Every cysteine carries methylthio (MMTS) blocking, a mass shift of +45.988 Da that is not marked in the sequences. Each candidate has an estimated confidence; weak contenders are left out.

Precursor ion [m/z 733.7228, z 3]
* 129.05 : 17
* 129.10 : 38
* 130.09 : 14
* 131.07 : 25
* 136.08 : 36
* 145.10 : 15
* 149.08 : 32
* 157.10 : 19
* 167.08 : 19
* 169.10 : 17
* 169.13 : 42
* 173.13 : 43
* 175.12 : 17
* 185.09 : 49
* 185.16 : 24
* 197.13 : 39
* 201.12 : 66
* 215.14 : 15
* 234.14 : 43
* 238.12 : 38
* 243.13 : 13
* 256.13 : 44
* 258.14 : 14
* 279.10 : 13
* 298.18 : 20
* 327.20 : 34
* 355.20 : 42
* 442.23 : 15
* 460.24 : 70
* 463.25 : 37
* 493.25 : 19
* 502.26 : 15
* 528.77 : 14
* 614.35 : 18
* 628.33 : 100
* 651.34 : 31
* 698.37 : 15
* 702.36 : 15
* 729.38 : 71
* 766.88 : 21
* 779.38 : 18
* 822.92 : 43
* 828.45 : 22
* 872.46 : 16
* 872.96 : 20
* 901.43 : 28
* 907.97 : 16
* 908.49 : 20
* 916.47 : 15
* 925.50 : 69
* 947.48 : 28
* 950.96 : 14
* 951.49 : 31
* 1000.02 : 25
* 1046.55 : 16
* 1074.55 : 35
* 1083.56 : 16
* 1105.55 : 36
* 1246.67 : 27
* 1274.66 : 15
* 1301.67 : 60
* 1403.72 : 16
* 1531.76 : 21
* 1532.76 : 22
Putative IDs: unknown
Measured neutral mass: 2198.147 Da

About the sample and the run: Taxon: Marchantia polymorpha. Digestion protease: trypsin. Acquisition: HCD on Orbitrap Exploris 480.